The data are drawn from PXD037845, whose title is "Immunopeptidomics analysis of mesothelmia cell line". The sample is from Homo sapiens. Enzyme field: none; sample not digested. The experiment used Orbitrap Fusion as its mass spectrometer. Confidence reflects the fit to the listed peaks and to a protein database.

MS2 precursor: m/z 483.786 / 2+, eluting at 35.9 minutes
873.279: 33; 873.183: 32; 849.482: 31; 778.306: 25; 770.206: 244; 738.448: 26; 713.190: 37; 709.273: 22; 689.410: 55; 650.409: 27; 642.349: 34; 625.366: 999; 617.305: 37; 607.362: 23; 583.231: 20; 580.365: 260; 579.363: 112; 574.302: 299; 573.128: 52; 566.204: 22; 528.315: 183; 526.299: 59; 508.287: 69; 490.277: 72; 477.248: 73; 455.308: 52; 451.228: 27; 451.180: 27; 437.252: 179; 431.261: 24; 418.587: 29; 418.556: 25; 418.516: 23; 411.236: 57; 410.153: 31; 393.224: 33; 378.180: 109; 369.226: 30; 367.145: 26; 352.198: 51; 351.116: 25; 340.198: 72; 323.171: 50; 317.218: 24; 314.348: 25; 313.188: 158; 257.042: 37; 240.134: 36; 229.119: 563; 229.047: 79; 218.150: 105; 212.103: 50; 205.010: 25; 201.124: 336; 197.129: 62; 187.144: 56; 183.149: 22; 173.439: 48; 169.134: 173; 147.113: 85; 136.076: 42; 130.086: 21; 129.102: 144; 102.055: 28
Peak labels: y3+ (317.218), y4+ (431.261), y5+ (528.315), y6+ (625.366), y6++ (313.188), y7+ (738.448), b2+ (229.119), b8+ (849.482), a2+ (201.124), internal-PN (212.103), internal-PNK (340.198), internal-PNKA (411.236), internal-PPNK (437.252), internal-PPNKA (508.287), E immonium (102.055)
Shortlist:
1) VEIPPNKAV 99%
Modified residues: none
Formula: C44H75N11O13
Monoisotopic mass: 965.5546 Da
Matched intensity: 48%
Cleavages seen: 6 of 8
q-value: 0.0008
Source protein: F-box-like/WD repeat-containing protein TBL1XR1 (TBL1XR1, Q9BZK7)
Residues: 155-163
Taxon: Homo sapiens
Order not shown by the fragments: V1-E2, K7-A8